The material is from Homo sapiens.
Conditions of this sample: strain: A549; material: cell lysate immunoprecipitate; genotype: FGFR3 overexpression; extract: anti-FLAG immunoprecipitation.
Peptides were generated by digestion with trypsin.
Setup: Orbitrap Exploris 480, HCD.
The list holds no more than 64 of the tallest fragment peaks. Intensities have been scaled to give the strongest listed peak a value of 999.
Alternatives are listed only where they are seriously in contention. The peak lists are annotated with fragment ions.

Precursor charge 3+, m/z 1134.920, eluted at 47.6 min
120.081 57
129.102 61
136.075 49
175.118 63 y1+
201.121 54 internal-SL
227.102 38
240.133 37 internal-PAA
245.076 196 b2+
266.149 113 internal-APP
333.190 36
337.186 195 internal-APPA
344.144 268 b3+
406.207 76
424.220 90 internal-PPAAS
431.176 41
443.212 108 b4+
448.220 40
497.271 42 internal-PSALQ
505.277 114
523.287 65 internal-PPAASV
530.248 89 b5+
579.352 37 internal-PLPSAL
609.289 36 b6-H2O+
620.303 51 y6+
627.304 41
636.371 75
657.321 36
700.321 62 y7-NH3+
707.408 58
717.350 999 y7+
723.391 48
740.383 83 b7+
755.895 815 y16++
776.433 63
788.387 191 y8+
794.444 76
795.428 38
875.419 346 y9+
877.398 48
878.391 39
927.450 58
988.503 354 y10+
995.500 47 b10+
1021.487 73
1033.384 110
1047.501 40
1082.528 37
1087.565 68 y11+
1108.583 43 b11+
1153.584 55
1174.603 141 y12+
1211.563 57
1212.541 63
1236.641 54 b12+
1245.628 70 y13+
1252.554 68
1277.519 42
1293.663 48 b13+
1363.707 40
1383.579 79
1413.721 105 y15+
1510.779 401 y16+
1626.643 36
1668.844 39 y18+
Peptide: DEVVSPLPSALQGPSGSLSAPPAASVISAPPSSSSR 0.90
Chemical formula: C146H240N40O53 | Calculated monoisotopic mass: 3401.7314 Da | Matched intensity: 75% | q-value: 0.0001 | From protein: 7SK snRNA methylphosphate capping enzyme (MEPCE, Q7L2J0) | Taxon: Homo sapiens